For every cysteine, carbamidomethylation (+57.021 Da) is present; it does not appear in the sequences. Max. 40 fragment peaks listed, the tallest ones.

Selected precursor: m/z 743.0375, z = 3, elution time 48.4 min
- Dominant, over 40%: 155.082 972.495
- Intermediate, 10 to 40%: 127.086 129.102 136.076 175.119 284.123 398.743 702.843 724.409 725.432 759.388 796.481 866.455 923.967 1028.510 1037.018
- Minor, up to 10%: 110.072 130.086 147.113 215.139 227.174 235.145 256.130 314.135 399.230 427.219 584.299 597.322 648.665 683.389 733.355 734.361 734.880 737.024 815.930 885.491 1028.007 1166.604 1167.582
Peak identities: [(175.119, "y1 +R"), (683.389, "y6"), (796.481, "y7 +L"), (398.743, "y7++"), (702.843, "y13++"), (759.388, "y14++ +I"), (815.930, "y15++ +I"), (866.455, "y16++ +T"), (923.967, "y17++ +D"), (972.495, "y18++ +P"), (648.665, "y18+++"), (1037.018, "y19++ +E"), (155.082, "b2 +GP"), (284.123, "b3 +E"), (1167.582, "y11-NH3"), (1028.007, "y19-H2O++"), (1028.510, "y19-NH3++"), (127.086, "a2"), (256.130, "a3"), (215.139, "internal TI"), (227.174, "internal II"), (314.135, "internal PDT"), (427.219, "internal PDTI"), (597.322, "internal PDTIIG"), (136.076, "imm. Y")]
Rank 1: GPEPDTIIGYSGEDLPSAPRR
Posterior probability: 0.99
Not ruled out: nothing close
Bonds covered: 10 of 20 | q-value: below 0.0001 | Protein match: Neurofascin (Nfasc, Q810U3) | Protein positions: 810-830 | Taxon: Mus musculus | Measured neutral mass: 2226.091 Da | Order taken from the database: G1-P2, G9-D14, P16-R20

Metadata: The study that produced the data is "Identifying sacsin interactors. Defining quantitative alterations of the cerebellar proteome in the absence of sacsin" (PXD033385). The study covers Homo sapiens and Mus musculus. Conditions of this sample: strain: C57BL/6; material: cerebellum; genotype: wild type; extract: whole tissue lysate (8 M urea); method: Orbitrap Exploris 480. Proteins were subjected to digestion with trypsin. Fragmentation by HCD.